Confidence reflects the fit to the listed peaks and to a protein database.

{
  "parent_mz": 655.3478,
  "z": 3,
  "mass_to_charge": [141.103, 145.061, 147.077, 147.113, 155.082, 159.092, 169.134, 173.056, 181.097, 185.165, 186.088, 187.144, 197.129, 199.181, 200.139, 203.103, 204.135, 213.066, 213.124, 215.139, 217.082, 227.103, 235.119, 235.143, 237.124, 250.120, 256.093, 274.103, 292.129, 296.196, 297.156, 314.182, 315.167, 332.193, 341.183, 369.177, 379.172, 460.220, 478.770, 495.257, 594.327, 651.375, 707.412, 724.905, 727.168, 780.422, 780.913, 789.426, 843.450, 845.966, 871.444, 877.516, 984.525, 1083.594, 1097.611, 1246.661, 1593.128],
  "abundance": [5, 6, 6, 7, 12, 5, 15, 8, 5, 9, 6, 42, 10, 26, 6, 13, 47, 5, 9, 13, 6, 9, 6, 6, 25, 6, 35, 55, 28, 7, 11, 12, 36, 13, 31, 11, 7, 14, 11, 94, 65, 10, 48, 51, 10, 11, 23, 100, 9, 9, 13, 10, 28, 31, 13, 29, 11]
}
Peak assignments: 145.061 (a2), 147.113 (y1), 155.082 (int. GP), 173.056 (b2), 186.088 (int. QG), 187.144 (int. TI-CO), 197.129 (int. TI-H2O), 204.135 (y2), 215.139 (int. TI), 217.082 (int. DT), 256.093 (b3-H2O), 274.103 (b3), 292.129 (int. YQ), 314.182 (y3-H2O), 315.167 (y3-NH3), 332.193 (y3), 369.177 (b4-H2O), 495.257 (y4), 594.327 (y5), 651.375 (y12(2+)), 707.412 (y6), 724.905 (y13(2+)), 780.422 (y14-H2O(2+)), 780.913 (y14-NH3(2+)), 789.426 (y14(2+)), 845.966 (y15(2+)), 877.516 (y8)
Candidate peptides:
* GDTIEFRGPNGLLVYQGK [confident]
Formula: C88H138N24O27
Bonds covered: 12 of 17
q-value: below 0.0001
From protein: NADH-cytochrome b5 reductase 3 (Cyb5r3, Q9DCN2)
Protein positions: 137-154
Order not fixed by the main ion series: G1-D2, R7-N10, G11-L12

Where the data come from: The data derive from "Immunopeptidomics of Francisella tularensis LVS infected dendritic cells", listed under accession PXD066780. The peptides were not produced by a protease digestion step. Instrument = Q Exactive.